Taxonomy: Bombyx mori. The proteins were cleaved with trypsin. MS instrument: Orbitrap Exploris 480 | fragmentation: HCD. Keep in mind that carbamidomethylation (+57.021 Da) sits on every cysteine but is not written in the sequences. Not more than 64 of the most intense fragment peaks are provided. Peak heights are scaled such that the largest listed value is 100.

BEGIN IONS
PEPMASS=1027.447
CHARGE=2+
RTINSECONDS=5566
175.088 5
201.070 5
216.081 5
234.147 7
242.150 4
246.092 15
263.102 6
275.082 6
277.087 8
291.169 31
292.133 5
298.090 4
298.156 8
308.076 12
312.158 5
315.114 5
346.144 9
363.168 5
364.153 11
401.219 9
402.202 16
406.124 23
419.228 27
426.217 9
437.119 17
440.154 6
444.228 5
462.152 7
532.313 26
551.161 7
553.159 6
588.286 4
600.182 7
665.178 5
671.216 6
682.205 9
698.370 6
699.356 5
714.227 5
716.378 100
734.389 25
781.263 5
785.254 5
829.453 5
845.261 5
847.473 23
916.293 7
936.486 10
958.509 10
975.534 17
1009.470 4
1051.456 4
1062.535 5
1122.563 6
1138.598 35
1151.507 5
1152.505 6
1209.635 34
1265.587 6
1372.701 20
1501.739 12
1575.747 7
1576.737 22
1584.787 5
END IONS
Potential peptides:
- MNCM[Oxidation]EYAYQLW[Oxidation]LQGSK, probability 90%
Calculated monoisotopic mass: 2052.8744 Da | Matched intensity: 76%
Fragment matches: y2 234.147, y3 291.169, y4 419.228, y5 532.313, y6 734.389, y7 847.473, y8 975.534, y9 1138.598, y10 1209.635, y11 1372.701, y12 1501.739, b2 246.092, b3 406.124, b4 553.159, b5 682.205, b6 845.261, y4-H2O 401.219, y4-NH3 402.202, y6-H2O 716.378, y8-NH3 958.509, y13-CH4SO 1584.787, b5-NH3 665.178, int QL 242.150, int NC 275.082, int M[Oxidation]E 277.087, int YQ 292.133, int CM[Oxidation] 308.076, int EYA-H2O 346.144, int AYQ 363.168, int EYA 364.153, int CM[Oxidation]E 437.119, int M[Oxidation]EY 440.154, int QLW[Oxidation] 444.228, int NCM[Oxidation]E 551.161, int CM[Oxidation]EY 600.182